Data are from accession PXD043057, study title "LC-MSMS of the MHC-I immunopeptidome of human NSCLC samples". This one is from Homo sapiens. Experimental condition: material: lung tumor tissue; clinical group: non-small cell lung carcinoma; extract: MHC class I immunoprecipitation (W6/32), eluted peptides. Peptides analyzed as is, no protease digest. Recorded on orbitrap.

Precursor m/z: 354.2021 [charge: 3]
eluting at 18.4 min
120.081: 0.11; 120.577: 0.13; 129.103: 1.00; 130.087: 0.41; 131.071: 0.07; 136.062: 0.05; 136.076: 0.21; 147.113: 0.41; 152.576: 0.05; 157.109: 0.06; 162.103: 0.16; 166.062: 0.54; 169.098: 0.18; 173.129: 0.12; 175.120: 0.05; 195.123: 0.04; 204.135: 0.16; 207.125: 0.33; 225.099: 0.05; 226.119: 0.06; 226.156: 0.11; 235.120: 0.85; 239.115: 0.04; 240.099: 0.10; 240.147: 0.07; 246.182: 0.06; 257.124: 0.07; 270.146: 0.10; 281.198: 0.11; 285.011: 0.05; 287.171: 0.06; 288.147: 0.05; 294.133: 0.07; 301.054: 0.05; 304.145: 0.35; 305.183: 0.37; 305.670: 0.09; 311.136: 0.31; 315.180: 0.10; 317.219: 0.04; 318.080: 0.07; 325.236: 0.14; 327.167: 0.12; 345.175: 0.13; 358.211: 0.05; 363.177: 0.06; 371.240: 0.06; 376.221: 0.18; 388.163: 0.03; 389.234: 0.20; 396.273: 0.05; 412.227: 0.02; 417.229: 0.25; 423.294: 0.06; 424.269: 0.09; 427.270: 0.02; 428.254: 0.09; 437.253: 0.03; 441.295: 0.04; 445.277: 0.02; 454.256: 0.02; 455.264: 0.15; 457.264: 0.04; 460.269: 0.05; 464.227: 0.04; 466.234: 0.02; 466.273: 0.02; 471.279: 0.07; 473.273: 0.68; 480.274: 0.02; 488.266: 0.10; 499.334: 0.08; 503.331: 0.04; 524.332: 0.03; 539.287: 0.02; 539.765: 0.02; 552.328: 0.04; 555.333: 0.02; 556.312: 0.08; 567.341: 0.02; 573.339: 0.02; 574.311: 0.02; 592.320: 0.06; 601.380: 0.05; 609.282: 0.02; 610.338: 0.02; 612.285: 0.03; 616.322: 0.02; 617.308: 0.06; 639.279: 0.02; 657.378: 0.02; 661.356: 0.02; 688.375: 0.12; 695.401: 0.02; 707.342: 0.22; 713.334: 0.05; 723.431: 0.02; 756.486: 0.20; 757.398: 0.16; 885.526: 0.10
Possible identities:
1) RM(ox)LAQQAVK, firm, 99%
Chemical formula: C44H81N15O13S
Calculated mass: 1059.5859 Da
Mass error: -1.3 ppm
Matched intensity: 29%
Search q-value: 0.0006
Neutral mass: 1059.584 Da
Explained peaks: 129.103 y1-H2O, 130.087 y1-NH3, 147.113 y1, 304.145 b2, 417.229 b3, 389.234 a3, 488.266 b4, 428.254 y4-NH3, 424.269 b4-CH4SO, 556.312 y5-NH3, 240.147 b2-CH4SO, 246.182 y2, 287.171 y5 2+, 152.576 b2 2+, 460.269 a4, 317.219 y3, 552.328 b5-CH4SO, 427.270 y4-H2O, 445.277 y4, 573.339 y5, 616.322 b5